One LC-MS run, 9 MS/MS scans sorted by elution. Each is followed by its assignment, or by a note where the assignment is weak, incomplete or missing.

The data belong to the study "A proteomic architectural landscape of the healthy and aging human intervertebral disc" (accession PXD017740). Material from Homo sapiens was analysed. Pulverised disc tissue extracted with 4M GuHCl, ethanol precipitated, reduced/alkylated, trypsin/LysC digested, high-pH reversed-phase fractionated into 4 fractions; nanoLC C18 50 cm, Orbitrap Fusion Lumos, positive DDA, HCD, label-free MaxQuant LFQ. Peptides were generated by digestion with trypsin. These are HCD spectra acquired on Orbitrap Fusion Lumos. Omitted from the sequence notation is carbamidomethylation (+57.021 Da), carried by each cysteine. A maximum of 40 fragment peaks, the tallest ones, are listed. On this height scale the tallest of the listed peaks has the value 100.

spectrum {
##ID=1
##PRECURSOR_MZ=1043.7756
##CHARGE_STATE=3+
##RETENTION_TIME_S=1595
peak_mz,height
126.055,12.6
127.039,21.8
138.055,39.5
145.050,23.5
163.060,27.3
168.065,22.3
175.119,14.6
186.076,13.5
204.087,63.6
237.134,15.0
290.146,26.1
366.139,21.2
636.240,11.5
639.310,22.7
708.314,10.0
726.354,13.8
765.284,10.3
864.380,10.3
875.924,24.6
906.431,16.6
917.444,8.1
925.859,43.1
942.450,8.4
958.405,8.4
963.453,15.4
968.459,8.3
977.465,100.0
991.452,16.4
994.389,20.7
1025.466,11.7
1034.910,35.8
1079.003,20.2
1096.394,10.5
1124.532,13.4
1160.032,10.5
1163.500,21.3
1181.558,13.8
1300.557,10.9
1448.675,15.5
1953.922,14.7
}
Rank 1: unassigned
Precursor neutral mass: 3128.305 Da

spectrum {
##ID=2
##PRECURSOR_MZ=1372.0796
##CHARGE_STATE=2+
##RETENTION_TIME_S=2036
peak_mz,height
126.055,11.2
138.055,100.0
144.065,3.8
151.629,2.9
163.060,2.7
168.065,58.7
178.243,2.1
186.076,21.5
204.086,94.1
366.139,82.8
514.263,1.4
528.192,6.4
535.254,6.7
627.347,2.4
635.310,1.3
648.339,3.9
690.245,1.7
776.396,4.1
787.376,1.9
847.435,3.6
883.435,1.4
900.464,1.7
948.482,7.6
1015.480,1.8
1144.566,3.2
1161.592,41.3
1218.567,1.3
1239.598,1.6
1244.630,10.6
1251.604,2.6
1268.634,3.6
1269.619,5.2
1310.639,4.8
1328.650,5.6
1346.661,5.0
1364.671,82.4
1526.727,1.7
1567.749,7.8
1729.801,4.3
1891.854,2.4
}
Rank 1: N[Glycan:HexNAc3Hex6]VTAQICIDK - highly likely
Organism: Homo sapiens; Precursor neutral mass: 2742.145 Da
Peak labels:
138.055: HexNAc fragment
144.065: HexNAc fragment
168.065: HexNAc-2H2O
186.076: HexNAc-H2O
204.086: HexNAc
366.139: HexHexNAc
514.263: b5
528.192: Hex2HexNAc
535.254: y4
627.347: b6
648.339: y5
776.396: y6
787.376: b7
847.435: y7
883.435: b8-17
900.464: b8
948.482: y8
1015.480: b9
1161.592: Y0
1364.671: Y1
1567.749: Y2
1729.801: Y3
1891.854: Y4

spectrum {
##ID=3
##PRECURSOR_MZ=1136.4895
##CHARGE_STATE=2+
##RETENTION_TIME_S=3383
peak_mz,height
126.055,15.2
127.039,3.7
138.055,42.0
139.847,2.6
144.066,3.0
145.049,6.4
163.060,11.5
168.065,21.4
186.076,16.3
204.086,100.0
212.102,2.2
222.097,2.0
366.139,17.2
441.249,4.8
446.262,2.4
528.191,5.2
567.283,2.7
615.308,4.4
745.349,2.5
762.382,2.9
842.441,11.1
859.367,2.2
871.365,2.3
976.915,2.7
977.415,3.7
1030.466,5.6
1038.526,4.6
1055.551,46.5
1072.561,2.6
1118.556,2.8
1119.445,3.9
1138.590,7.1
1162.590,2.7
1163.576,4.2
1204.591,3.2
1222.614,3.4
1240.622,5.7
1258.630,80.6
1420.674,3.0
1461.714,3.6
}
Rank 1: N[Glycan:HexNAc2Hex5]VSTNVFFK - highly likely
Organism: Homo sapiens; Precursor neutral mass: 2270.964 Da
Peak labels:
138.055: HexNAc fragment
144.066: HexNAc fragment
168.065: HexNAc-2H2O
186.076: HexNAc-H2O
204.086: HexNAc
366.139: HexHexNAc
441.249: y3
528.191: Hex2HexNAc
615.308: b6
745.349: b7-17
762.382: b7
842.441: y7
1055.551: Y0
1258.630: Y1
1461.714: Y2

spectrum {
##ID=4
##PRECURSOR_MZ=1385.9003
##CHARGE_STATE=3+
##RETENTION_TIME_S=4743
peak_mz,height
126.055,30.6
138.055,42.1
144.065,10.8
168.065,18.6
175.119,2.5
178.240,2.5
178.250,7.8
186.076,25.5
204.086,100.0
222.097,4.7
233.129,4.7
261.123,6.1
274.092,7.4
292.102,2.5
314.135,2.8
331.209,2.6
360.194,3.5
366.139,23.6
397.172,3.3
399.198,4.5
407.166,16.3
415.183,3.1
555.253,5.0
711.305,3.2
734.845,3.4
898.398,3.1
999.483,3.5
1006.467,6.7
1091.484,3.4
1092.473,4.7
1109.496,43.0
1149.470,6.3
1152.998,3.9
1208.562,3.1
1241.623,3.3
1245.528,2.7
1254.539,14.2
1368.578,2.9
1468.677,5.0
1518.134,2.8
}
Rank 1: unidentified
Precursor neutral mass: 4154.679 Da

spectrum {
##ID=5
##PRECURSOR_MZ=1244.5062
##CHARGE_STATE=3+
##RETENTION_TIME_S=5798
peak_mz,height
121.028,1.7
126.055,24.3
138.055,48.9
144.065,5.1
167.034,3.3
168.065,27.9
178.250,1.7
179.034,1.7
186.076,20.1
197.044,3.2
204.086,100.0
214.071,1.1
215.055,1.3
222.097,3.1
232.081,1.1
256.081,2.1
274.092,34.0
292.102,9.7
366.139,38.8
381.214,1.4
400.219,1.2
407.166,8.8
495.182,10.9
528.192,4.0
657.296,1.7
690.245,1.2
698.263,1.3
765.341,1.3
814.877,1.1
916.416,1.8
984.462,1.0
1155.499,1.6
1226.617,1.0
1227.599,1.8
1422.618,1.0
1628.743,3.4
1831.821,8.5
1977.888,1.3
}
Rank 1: unknown
Precursor neutral mass: 3730.497 Da

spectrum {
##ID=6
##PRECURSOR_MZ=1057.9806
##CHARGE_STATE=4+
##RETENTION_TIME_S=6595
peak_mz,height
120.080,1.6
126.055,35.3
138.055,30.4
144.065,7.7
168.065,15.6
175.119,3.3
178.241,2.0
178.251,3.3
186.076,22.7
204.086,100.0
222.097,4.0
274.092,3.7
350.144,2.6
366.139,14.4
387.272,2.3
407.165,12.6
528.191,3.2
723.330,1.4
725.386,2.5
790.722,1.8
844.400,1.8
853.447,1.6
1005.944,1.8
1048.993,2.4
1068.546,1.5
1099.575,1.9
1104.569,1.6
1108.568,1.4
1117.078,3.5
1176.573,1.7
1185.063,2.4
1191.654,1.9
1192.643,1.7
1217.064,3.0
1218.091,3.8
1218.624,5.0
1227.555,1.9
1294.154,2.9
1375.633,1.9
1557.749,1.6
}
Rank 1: not identified
Precursor neutral mass: 4227.893 Da

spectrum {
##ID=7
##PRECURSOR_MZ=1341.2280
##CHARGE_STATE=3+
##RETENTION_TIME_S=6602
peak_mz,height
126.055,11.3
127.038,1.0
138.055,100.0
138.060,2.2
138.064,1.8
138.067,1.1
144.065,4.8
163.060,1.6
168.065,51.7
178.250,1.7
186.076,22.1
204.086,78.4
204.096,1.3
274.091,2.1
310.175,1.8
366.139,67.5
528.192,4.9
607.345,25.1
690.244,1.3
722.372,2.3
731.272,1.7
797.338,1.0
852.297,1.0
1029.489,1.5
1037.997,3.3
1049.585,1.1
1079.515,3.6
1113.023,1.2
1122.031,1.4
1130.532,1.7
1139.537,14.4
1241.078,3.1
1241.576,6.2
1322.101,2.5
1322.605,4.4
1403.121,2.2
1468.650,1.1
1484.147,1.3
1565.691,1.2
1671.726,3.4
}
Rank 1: YFWYHN[Glycan:HexNAc4Hex7]DTLLDPSLYK - highly likely
Organism: Homo sapiens; Precursor neutral mass: 4020.662 Da
Peak labels:
138.055: HexNAc fragment
144.065: HexNAc fragment
168.065: HexNAc-2H2O
186.076: HexNAc-H2O
204.086: HexNAc
310.175: y2
366.139: HexHexNAc
528.192: Hex2HexNAc
607.345: y5
722.372: y6
797.338: b5
1037.997: Y0^2
1049.585: y9
1139.537: Y1^2
1241.078: Y2^2
1241.576: Y2^2 isotope
1322.101: Y3^2
1322.605: Y3^2 isotope
1403.121: Y4^2
1468.650: b11
1484.147: Y5^2
1565.691: b12

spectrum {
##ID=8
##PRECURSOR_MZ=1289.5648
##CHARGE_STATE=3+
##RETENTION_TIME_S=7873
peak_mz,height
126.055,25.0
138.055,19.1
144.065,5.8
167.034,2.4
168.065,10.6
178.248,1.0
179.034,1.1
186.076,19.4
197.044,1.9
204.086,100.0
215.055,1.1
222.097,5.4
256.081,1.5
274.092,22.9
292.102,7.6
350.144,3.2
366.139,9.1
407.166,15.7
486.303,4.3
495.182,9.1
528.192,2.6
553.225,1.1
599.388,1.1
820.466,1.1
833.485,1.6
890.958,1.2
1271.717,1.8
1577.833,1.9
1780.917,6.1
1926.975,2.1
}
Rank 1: MIENGSLSFLPTLR, glycosylated (about 2288 Da of glycan, composition uncertain), taking the precursor as the M+1 isotope peak - highly likely
Precursor neutral mass: 3865.673 Da
Peak labels:
138.055: HexNAc fragment
144.065: HexNAc fragment
168.065: HexNAc-2H2O
186.076: HexNAc-H2O
204.086: HexNAc
274.092: NeuAc-H2O
292.102: NeuAc
366.139: HexHexNAc
486.303: y4
528.192: Hex2HexNAc
599.388: y5
833.485: y7
890.958: Y1^2
1577.833: Y0
1780.917: Y1
1926.975: Y1+Fuc

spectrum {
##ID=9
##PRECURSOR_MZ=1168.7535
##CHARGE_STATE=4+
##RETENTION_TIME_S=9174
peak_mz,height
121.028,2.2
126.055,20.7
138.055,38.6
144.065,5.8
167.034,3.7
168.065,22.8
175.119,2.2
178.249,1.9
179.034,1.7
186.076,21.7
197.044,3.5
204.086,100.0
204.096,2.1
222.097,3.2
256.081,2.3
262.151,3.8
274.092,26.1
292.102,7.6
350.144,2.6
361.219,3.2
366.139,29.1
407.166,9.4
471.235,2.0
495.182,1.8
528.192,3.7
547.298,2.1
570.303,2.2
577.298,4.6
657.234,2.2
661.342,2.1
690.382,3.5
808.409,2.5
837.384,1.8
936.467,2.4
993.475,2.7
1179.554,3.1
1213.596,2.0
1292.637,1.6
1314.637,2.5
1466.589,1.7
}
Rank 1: unidentified
Precursor neutral mass: 4670.985 Da